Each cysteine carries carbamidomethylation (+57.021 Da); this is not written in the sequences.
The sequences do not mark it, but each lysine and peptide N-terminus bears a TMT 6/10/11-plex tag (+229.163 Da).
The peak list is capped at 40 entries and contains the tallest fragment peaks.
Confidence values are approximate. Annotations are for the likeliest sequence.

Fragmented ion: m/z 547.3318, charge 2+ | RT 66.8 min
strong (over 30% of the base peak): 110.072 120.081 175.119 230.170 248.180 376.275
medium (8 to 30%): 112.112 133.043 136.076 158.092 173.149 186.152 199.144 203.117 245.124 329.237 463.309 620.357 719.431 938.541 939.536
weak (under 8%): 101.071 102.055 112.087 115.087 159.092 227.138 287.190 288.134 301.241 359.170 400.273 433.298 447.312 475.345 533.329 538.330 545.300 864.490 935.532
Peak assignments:
112.087	Imm-R-NH3
136.076	Imm-Y
158.092	y1-NH3
175.119	y1
230.170	whole tag
245.124	y2-NH3
287.190	b1
400.273	b2
620.357	b4
719.431	b5
Putative peptide: GIYGVISR - high, 99%
Theoretical neutral mass: 1092.6494 Da
Error: -0.4 ppm
Explained intensity: 35%
Bond coverage: 5 of 7
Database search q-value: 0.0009

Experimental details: Sample organism: Canis lupus familiaris. Sample conditions: material: cerebrospinal fluid; multiplexed groups: intervertebral disc herniation and healthy control, with pooled internal standard. Digestion: trypsin. What were the spectra measured on? Q Exactive Plus.